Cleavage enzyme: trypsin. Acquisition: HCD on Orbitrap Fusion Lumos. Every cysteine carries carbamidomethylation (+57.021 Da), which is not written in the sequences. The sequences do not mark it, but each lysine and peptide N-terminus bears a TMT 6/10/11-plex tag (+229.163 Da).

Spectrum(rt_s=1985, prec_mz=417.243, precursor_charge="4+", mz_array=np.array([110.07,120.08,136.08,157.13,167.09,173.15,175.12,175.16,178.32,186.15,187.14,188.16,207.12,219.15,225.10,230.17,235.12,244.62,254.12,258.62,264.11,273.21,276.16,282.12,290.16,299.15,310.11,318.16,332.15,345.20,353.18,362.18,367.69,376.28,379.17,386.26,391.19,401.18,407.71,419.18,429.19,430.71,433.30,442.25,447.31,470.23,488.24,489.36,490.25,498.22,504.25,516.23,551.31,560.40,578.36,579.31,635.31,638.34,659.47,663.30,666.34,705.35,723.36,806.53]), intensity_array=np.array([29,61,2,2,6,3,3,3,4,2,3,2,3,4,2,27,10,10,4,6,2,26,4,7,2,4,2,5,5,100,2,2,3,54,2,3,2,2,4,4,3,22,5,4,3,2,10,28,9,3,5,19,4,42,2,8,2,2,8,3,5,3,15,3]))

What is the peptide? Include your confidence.
DPHSGHFVALK (99%)

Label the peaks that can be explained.
* 376.28 = y1
* 489.36 = y2
* 560.40 = y3
* 659.47 = y4
* 806.53 = y5
* 345.20 = b1
* 442.25 = b2
* 579.31 = b3
* 290.16 = b3++
* 666.34 = b4
* 723.36 = b5
* 362.18 = b5++
* 430.71 = b6++
* 504.25 = b7++
* 705.35 = b5-H2O
* 353.18 = b5-H2O++
* 551.31 = a3
* 207.12 = internal-PH-CO
* 225.10 = internal-HS
* 235.12 = internal-PH
* 264.11 = internal-HSG-H2O
* 282.12 = internal-HSG
* 379.17 = internal-PHSG
* 419.18 = internal-HSGH
* 429.19 = internal-SGHF
* 516.23 = internal-PHSGH
* 663.30 = internal-PHSGHF
* 110.07 = imm H
* 120.08 = imm F
* 230.17 = intact tag

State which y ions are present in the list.
y1, y2, y3, y4 and y5.

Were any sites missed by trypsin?
None present.

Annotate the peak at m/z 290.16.
The signal at m/z 290.16 is annotated b3++: the first 3 residues (DPH), charge 2+.

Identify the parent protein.
Cyclin-dependent kinase 4 (CDK4, P11802), residues 25 to 35.